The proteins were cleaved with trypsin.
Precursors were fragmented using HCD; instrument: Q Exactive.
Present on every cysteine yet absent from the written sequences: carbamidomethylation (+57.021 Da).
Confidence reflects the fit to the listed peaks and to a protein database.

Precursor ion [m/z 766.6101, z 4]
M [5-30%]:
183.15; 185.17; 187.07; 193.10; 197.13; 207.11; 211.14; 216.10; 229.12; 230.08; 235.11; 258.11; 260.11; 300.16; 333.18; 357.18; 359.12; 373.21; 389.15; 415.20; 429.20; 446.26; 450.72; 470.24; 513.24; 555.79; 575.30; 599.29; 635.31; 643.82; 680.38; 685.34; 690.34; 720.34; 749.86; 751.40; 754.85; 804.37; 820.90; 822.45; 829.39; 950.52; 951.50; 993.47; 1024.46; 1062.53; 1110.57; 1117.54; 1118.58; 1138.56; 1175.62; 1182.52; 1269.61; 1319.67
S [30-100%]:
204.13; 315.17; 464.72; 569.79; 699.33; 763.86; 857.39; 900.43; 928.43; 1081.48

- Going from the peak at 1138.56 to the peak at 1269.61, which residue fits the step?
  The match is methionine (M): gap 131.05, residue mass 131.04.

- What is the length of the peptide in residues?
  The peptide has 27 residues.

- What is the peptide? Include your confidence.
  1) AYVDRDHAPLMQEINQTGGYNDEIEGK, 0.99

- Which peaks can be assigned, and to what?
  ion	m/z
b8	928.43
b13^2	763.86
b10^2	569.79
b7	857.39
y10	1081.48
b12^2	699.33
b8^2	464.72
a8	900.43
y3-H2O	315.17
y2	204.13
b11^2	635.31
y7	804.37
y3	333.18
b7^2	429.20
b9^2	513.24
b6	720.34
int PL	211.14
int PLMQE	599.29
a2	207.11
y5	575.30
b11	1269.61
int PL-CO	183.15
y6	690.34
y11	1182.52
a7	829.39
y4	446.26
int PLMQ	470.24
int IEG	300.16
b2	235.11
int QE	258.11
b10	1138.56
y9	1024.46
int MQE	389.15
int NDE	359.12
int ND	230.08
int TGG	216.10
int EIN	357.18
int MQ	260.11
a10	1110.57
int EG	187.07
b13-H2O^2	754.85